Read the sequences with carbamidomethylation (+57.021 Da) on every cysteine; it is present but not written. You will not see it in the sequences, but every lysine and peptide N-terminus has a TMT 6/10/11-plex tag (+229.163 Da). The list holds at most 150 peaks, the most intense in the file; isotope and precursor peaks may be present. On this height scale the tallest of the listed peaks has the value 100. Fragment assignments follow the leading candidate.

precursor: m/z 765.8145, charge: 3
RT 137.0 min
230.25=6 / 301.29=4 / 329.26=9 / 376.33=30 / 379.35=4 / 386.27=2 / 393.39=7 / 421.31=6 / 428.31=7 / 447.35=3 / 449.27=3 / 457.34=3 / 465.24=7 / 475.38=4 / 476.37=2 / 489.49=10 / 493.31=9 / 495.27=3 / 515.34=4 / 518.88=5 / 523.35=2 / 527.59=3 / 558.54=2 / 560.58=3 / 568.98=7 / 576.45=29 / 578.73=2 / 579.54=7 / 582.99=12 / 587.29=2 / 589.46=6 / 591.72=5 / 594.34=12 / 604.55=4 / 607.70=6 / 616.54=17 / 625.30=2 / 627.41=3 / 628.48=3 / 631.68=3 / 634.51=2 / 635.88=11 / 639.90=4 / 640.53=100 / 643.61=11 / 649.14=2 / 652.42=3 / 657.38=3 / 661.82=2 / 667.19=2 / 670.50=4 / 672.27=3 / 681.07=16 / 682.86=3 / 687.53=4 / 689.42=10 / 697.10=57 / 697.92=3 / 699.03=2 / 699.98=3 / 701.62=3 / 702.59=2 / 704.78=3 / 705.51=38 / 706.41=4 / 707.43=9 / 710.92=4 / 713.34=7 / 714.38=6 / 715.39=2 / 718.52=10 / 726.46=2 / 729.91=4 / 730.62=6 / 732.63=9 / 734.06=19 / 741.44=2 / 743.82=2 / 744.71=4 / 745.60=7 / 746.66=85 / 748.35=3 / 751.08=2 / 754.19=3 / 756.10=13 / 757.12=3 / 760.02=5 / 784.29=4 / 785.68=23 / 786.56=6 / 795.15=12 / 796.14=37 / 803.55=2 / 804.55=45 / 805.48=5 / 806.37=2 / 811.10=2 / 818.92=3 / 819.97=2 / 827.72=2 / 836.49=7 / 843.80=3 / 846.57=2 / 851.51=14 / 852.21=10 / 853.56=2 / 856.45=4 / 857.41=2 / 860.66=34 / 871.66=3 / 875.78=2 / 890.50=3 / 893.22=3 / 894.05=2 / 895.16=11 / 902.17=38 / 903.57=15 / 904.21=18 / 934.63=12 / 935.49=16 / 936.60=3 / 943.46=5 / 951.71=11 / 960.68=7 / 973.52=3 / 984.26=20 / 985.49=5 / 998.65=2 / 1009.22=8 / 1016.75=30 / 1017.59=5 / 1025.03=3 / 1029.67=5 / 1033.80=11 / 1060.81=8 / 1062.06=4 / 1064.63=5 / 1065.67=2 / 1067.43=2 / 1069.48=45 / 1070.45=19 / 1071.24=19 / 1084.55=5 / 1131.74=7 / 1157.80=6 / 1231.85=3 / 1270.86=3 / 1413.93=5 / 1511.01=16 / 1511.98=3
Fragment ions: 376.33 y1 +K; 489.49 y2 +L; 576.45 y3 +S; 705.51 y4 +E; 804.55 y5 +V; 903.57 y6 +V; 1016.75 y7 +L; 1131.74 y8 +D; 1413.93 y11 +PGQ; 707.43 y11²⁺; 1511.01 y12 +P; 756.10 y12²⁺; 934.63 y13²⁺ +K; 984.26 y14²⁺ +V; 329.26 b1 +V; 428.31 b2 +V; 785.68 b3 +K; 582.99 b7²⁺; 640.53 b8²⁺ +D; 697.10 b9²⁺ +L; 746.66 b10²⁺ +V; 796.14 b11²⁺ +V; 860.66 b12²⁺ +E; 904.21 b13²⁺ +S; 960.68 b14²⁺ +L; 851.51 b12-H2O²⁺; 895.16 b13-H2O²⁺; 301.29 a1; 951.71 a5 or b14-H2O²⁺; 706.41 y4 isotope; 805.48 y5 isotope; 1017.59 y7 isotope; 1511.98 y12 isotope
Interpretation: VVKPPGQDLVVESLK
ID confidence: very strong, 99%
Alternative assignments: none in contention
Formula: C97[13C]12H186N21[15N]3O28 | Monoisotopic mass: 2294.4182 Da | Precursor mass error: +1.5 ppm | Share of listed intensity explained: 53% | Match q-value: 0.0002 | Protein: Coiled-coil domain-containing protein 138 (CCDC138, Q96M89) | Position in protein: 5-19 | Organism: Homo sapiens | Measured neutral mass: 2294.422 Da | Order taken from the database: P5-Q7

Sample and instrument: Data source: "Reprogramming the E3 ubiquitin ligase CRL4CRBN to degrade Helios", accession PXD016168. Sample origin: Homo sapiens. Sample details: run type: fraction series; strain: Jurkat; material: cells; health: T-cell acute lymphoblastic leukemia cell line; time: 4 hours; tmt channels: vehicle (DMSO) x3, ALV1 1 µM, ALV2 1 µM; fraction: 18. The proteins underwent trypsin digestion. Spectra from Orbitrap Fusion Lumos, fragmentation method CID. The fragment scans are low resolution (about ±0.5 m/z).